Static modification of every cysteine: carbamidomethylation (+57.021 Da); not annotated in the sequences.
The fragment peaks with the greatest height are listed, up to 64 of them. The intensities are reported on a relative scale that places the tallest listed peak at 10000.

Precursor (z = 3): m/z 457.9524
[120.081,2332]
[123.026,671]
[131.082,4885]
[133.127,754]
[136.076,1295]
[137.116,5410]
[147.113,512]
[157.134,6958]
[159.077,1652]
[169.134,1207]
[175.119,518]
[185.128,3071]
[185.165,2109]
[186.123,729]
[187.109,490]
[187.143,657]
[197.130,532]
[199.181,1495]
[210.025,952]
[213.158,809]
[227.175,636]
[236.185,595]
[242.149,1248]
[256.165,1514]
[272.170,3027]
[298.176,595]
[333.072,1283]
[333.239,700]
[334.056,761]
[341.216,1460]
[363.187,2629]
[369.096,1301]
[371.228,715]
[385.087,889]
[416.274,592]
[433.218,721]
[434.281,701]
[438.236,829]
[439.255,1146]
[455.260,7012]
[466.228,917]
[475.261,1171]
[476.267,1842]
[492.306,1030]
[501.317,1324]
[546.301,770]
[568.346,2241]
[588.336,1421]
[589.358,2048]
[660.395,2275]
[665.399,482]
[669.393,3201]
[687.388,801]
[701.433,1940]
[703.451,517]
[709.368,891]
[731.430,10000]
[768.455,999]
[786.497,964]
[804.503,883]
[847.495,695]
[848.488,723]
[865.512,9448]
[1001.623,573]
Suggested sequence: SALVK[Label:13C(6)15N(2)]PVTINVGR[Label:13C(6)15N(4)] (prob. 99%)
Modifications: a heavy SILAC label on K5 and a heavy SILAC label on R13; Calculated mass: 1370.8365 Da; Precursor error: -0.8 ppm; Share of listed intensity explained: 40%; Cleavages seen: 10 of 12; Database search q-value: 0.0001; Taxon: Homo sapiens; Stretches of unproven order: S1-A2, L3-V4
Peaks accounted for: 131.08: a2; 159.08: b2; 185.13: y1; 242.15: y2; 298.18: PVT internal; 333.24: VK[Label:13C(6)15N(2)]P internal; 341.22: y3; 371.23: b4; 438.24: y4-NH3; 455.26: y4; 492.31: y9-H2O^2; 501.32: y9^2; 568.35: y5; 669.39: y6; 703.45: b7; 768.46: y7; 786.50: b8-H2O; 804.50: b8; 847.50: y8-H2O; 848.49: y8-NH3; 865.51: y8; 1001.62: y9

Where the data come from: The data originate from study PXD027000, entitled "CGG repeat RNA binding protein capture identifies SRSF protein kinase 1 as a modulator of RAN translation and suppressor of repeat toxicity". Species of origin: Homo sapiens. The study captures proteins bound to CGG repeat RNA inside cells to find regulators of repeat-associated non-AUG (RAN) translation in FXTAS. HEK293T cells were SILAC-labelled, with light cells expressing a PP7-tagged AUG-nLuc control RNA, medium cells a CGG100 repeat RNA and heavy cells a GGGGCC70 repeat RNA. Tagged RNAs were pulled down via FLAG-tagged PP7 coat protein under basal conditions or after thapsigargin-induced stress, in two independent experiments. The sample: strain: HEK293T; material: cells; extract: FLAG pull-down of PP7-tagged RNA. Proteins were subjected to digestion with trypsin. Fragment spectra were generated by HCD and measured on Orbitrap Fusion.